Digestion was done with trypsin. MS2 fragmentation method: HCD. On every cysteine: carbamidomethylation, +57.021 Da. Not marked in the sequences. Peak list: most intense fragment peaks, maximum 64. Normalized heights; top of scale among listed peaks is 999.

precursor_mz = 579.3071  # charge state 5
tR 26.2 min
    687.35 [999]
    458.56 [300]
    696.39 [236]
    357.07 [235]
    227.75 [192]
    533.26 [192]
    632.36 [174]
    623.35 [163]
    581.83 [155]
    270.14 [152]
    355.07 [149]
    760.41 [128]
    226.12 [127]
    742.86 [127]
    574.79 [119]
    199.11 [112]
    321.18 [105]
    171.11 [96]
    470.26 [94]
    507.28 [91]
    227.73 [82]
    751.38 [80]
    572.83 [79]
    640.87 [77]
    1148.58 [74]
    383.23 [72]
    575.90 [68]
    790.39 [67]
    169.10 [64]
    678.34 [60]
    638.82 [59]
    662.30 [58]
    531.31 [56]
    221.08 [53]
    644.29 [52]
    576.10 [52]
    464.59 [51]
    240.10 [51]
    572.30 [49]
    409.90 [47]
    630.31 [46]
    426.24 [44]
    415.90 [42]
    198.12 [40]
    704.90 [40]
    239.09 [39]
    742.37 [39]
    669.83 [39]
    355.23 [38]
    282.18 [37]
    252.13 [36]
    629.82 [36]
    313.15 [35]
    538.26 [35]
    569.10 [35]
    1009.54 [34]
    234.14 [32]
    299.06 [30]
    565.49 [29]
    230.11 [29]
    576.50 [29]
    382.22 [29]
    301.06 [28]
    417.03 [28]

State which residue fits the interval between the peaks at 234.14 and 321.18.
It works out to 87.04, which fits serine (S) (residue mass 87.03).

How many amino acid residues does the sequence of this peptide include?
Residues: 27.

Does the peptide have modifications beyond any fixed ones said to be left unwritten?
No, nothing to report.

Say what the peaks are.
y2 +SK at 234.14; y3 +S at 321.18; y5 +PD at 533.26; y6 +E at 662.30; y7 +K at 790.39; y11 at 1148.58; y11++ at 574.79; y12++ +Q at 638.82; y13++ +P at 687.35; y13+++ at 458.56; y14++ +Q at 751.38; b2 +TP at 199.11; b3 +A at 270.14; b4 +L at 383.23; b5 +S at 470.26; b8++ +PQR at 426.24; b10++ +PL at 531.31; b11++ +T at 581.83; b12++ +T at 632.36; b13++ +Q at 696.39; b14++ +Q at 760.41; y6-H2O at 644.29; y12-H2O++ at 629.82; y12-NH3++ at 630.31; y14-H2O++ at 742.37; y14-NH3++ at 742.86; b3-H2O at 252.13; b7-NH3 at 678.34; b11-H2O++ at 572.83; b12-H2O++ at 623.35; a2 at 171.11; a4 at 355.23; precursor-NH3^5 at 575.90; PA internal at 169.10; PQ-CO internal at 198.12; PQ internal at 226.12; TQ internal at 230.11; PAL internal at 282.18; SPQ internal at 313.15; PQR internal at 382.22; precursor-NH3^5 isotope at 576.10

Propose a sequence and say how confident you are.
TPALSPQRPLTTQQPQSGTLKEPDSSK, probability 0.99

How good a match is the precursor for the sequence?
The mass error is +0.1 ppm, as the calculated m/z is 579.3070.

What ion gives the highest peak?
m/z 687.35 is y13++: the last 13 residues (PQSGTLKEPDSSK), charge 2+.